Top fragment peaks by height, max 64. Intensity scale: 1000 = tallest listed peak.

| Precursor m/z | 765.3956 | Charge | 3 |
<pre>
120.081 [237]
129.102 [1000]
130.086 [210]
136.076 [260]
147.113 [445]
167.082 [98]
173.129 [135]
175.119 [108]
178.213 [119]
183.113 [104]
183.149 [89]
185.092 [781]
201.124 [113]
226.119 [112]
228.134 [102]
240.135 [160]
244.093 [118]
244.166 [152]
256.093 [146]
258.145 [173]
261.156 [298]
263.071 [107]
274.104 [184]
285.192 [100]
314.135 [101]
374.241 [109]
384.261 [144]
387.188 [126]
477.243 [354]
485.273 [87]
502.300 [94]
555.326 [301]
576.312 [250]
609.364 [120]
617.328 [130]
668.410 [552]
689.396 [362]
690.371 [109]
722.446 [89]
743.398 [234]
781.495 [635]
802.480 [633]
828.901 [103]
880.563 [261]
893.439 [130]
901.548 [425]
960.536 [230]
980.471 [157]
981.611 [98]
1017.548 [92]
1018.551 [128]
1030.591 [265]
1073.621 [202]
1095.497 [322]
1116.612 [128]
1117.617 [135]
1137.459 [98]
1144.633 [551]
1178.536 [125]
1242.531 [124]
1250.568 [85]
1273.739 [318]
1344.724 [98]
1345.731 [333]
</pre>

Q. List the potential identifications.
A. KNVNVLIVTAM[Oxidation]DSEFDQINK (99%)

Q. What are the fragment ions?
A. {"Imm-F": 120.081, "y1-H2O": 129.102, "y1-NH3": 130.086, "y1": 147.113, "b2-NH3": 226.119, "y2": 261.156, "y3": 374.241, "y4-NH3": 485.273, "y4": 502.300, "b5": 555.326, "y5": 617.328, "b6": 668.410, "b7": 781.495, "b8": 880.563, "y7": 893.439, "y8": 980.471, "b9": 981.611, "y9": 1095.497, "y10-CH4SO": 1178.536, "y10": 1242.531}

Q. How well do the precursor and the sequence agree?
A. Calculated m/z 765.3947 implies an error of +1.1 ppm.

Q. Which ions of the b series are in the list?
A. b5, b6, b7, b8 and b9.